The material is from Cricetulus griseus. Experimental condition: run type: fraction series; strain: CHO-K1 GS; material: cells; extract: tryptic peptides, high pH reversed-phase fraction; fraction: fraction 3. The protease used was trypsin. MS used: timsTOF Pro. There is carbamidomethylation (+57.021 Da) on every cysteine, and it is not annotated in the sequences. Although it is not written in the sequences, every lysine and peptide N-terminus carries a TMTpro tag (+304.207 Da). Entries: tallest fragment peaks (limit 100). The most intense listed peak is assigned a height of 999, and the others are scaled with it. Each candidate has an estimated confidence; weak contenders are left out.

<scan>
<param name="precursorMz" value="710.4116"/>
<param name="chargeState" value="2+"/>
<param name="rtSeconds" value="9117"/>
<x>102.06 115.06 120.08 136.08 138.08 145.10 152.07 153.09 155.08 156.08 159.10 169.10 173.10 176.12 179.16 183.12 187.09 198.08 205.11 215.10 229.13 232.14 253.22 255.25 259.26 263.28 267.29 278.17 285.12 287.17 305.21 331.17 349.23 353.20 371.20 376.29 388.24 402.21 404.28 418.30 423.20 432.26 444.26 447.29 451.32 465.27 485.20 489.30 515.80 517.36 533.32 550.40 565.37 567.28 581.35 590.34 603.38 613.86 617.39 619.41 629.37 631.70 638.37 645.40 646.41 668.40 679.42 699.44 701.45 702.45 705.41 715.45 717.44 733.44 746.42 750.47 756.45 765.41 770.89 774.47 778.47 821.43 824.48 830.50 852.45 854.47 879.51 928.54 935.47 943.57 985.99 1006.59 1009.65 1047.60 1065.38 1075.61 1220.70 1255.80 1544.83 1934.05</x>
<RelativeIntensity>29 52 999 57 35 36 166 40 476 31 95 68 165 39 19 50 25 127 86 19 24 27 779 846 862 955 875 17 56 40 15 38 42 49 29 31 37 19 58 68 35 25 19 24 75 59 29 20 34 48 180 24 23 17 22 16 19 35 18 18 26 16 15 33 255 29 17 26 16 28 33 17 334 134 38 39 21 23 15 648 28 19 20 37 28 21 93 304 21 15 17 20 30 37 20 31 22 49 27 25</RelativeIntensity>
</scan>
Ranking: {"VEIAGPGFINV": "very strong"}
Mods: only the fixed ones; Chemical formula: C60[13C]7H107N13[15N]2O18; Calculated monoisotopic mass: 1418.8094 Da; Intensity explained: 27%; Bonds covered: 7 of 10; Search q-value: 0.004; Measured neutral mass: 1418.809 Da; Termini: one end was not made by the enzyme; Residues the ladder does not order: P6-G7, I9-V11
Matched peaks: 120.08 -> F immonium | 376.29 -> a1 | 404.28 -> b1 | 533.32 -> b2 | 646.41 -> b3 | 699.44 -> b4-18 | 717.44 -> b4 | 756.45 -> b5-18 | 774.47 -> b5 | 928.54 -> b7 | 1075.61 -> b8